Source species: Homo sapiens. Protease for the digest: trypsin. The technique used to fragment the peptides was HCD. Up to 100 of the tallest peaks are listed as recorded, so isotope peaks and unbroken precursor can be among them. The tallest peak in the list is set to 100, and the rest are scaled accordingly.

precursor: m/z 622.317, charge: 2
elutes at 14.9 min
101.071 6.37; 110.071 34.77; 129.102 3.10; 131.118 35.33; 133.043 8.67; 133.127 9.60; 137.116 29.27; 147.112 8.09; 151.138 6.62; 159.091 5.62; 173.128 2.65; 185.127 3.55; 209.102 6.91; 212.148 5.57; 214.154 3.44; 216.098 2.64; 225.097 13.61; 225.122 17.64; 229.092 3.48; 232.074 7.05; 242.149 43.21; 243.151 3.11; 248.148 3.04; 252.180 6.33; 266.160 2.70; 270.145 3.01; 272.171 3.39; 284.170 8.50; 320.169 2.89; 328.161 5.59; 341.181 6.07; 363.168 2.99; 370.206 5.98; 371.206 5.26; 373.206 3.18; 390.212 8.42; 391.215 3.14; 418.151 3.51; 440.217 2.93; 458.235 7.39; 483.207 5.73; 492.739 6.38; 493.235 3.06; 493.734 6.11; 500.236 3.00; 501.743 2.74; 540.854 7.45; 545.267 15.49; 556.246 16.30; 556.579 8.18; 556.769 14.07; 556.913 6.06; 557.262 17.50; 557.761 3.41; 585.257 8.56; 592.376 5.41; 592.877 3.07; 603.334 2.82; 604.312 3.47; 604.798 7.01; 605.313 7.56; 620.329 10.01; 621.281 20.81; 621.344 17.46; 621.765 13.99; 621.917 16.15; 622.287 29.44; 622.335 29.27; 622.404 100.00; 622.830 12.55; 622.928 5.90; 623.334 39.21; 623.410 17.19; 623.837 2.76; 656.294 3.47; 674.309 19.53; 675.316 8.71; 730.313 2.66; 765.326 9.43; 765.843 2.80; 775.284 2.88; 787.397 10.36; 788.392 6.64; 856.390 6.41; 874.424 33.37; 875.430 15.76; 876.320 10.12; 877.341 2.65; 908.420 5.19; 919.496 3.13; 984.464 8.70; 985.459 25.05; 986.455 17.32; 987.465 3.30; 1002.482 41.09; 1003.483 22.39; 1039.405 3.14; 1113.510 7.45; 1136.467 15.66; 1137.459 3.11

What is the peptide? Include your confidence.
1) LQQSLESSSHK, near certain

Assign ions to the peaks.
101.071 → imm. Q
110.071 → imm. H
129.102 → y1-H2O
147.112 → y1
214.154 → a2
216.098 → internal QS
225.097 → internal SH
225.122 → b2-NH3
242.149 → b2
243.151 → b2+i
266.160 → y2-H2O
284.170 → y2
370.206 → b3
440.217 → b4-NH3
458.235 → y4
492.739 → y9-H2O(2+)
501.743 → y9(2+)
545.267 → y5
556.769 → y10-H2O(2+)
557.262 → y10-NH3(2+)
557.761 → y10-NH3(2+)+i
656.294 → y6-H2O
674.309 → y6
675.316 → y6+i
787.397 → y7
874.424 → y8
875.430 → y8+i
984.464 → y9-H2O
985.459 → y9-NH3
986.455 → y9-NH3+i
987.465 → y9-NH3+2i
1002.482 → y9
1003.483 → y9+i
1113.510 → y10-NH3

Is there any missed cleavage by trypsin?
None present.

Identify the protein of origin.
Protein Daple (CCDC88C, Q9P219), residues 771 to 781.